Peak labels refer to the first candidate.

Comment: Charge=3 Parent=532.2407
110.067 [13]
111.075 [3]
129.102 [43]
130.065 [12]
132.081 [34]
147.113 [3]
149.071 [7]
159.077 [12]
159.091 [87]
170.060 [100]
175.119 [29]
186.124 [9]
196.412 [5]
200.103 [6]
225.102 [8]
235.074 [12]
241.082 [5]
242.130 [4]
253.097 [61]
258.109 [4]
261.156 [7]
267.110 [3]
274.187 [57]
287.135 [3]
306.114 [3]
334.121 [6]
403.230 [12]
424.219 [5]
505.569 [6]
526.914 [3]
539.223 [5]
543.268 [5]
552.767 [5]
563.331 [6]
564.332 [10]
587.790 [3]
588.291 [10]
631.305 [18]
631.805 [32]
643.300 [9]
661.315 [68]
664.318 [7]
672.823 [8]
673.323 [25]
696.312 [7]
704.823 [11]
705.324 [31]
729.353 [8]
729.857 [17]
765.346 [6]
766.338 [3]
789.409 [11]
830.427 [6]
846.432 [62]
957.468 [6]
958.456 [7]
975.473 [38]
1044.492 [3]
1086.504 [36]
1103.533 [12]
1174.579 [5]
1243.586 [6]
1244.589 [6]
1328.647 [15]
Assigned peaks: y1 +R (175.119); y2 +V (274.187); y3 +E (403.230); y5 +EE (661.315); y6 +K (789.409); y7 +G (846.432); y8 +E (975.473); y9 +Q (1103.533); y10 +A (1174.579); y10(2+) (587.790); y11(2+) +S (631.305); y12(2+) +M[Oxidation] (704.823); b2 +WM[Oxidation] (334.121); y5-18 (643.300); y8-18 (957.468); y8-17 (958.456); y9-17 (1086.504); y9-18(2+) (543.268); y11-18 (1243.586); y12-64(2+) (672.823); y12-17(2+) (696.312); SA internal (159.077); GK internal (186.124); AQ internal (200.103); M[Oxidation]S internal (235.074); QE internal (258.109); SAQ internal (287.135); M[Oxidation]SA internal (306.114); W immonium (159.091); y11-18 M+1 (1244.589)
Best match: WM[Oxidation]SAQEGKEEEVR
Confidence in the match: 90%
Modified residues: oxidation on M2 | Chemical formula: C66H103N19O25S | Theoretical neutral mass: 1593.7093 Da | Intensity explained: 52% | Bond coverage: 11 of 12 | From protein: Pre-mRNA-processing factor 39 (SMACR_04574, A0A8S9A5R6) | Location: 320-332

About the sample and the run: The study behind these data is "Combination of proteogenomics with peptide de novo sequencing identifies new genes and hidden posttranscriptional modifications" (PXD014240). In terms of species, the sample is from Sordaria macrospora. Recorded for this sample: strain: R19027 (wild type); genotype: wild type; genome: PRJNA391581; material: mycelium; time: 7 days; medium: BMM liquid medium; method: trypsin digestion, pH 8. For digestion, trypsin was used.